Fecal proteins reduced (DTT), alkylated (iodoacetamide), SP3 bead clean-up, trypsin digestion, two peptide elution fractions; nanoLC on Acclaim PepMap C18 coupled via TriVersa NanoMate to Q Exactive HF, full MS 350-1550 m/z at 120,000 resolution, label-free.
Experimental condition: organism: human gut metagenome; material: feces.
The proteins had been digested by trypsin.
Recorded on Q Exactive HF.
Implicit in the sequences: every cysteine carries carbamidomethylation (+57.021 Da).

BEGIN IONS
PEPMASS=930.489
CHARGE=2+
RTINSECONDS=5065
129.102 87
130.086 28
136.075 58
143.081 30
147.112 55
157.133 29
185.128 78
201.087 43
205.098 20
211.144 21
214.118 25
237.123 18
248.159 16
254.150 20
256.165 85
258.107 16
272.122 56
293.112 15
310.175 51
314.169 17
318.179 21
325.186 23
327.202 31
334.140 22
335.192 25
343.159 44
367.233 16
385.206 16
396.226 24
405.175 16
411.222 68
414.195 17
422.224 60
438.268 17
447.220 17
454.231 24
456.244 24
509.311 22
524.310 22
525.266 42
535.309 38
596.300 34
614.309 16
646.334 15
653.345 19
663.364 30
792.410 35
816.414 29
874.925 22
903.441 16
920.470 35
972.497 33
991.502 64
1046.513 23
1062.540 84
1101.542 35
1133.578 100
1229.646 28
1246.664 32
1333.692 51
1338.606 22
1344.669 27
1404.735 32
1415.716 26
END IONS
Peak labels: 129.102 = y1-H2O; 130.086 = y1-NH3; 143.081 = int(AA); 147.112 = y1; 157.133 = a2; 185.128 = b2; 201.087 = int(AE); 214.118 = int(AAA); 248.159 = y2; 256.165 = b3; 258.107 = int(QE); 272.122 = int(AAE); 327.202 = b4; 335.192 = y3; 343.159 = int(AAAE); 422.224 = y4; 456.244 = b5; 535.309 = y5; 596.300 = b7-H2O; 614.309 = b7; 646.334 = y6-NH3; 663.364 = y6; 792.410 = y7; 903.441 = y8-NH3; 920.470 = y8; 991.502 = y9; 1062.540 = y10; 1133.578 = y11; 1246.664 = y12; 1333.692 = y13; 1404.735 = y14
Candidates: {"LAAAEASLAAAQEQLSSTK": "confident, 99%"}
Modified residues: none
Calculated monoisotopic mass: 1858.9636 Da
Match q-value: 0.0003
Measured neutral mass: 1858.963 Da